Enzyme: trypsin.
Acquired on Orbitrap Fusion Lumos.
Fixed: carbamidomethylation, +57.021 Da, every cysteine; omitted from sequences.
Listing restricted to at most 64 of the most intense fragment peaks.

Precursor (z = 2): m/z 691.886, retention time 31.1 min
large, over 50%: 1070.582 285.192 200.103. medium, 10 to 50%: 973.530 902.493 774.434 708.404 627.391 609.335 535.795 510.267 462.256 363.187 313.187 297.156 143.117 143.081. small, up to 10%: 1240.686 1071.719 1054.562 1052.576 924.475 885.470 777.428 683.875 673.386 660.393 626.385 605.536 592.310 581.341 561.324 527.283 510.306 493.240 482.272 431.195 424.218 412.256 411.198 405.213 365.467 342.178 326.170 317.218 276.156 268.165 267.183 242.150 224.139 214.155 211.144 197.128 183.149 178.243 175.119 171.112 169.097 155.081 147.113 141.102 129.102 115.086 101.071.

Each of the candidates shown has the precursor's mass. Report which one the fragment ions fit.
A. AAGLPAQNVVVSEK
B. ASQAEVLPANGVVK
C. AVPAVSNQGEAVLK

A, peptide AAGLPAQNVVVSEK. How many b and y ions match? 16 for A, 1 for B and 3 for C.

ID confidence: 0.99
Fragment annotation: 101.07 -> imm. Q, 115.09 -> a2+, 129.10 -> y1-H2O+, 141.10 -> PA-CO internal, 143.08 -> b2+, 143.12 -> GL-CO internal, 147.11 -> y1+, 169.10 -> PA internal, 171.11 -> GL internal, 183.15 -> LP-CO internal, 200.10 -> b3+, 211.14 -> LP internal, 242.15 -> AGL internal, 268.17 -> GLP internal, 276.16 -> y2+, 285.19 -> a4+, 297.16 -> PAQ internal, 313.19 -> b4+, 342.18 -> QNV internal, 363.19 -> y3+, 411.20 -> PAQN internal, 412.26 -> NVVV internal, 462.26 -> y4+, 510.27 -> PAQNV internal, 527.28 -> y10-NH3++, 535.80 -> y10++, 561.32 -> y5+, 581.34 -> a7+, 592.31 -> b7-NH3+, 609.34 -> b7+, 660.39 -> y6+, 774.43 -> y7+, 885.47 -> y8-NH3+, 902.49 -> y8+, 973.53 -> y9+, 1052.58 -> y10-H2O+, 1070.58 -> y10+, 1240.69 -> y12+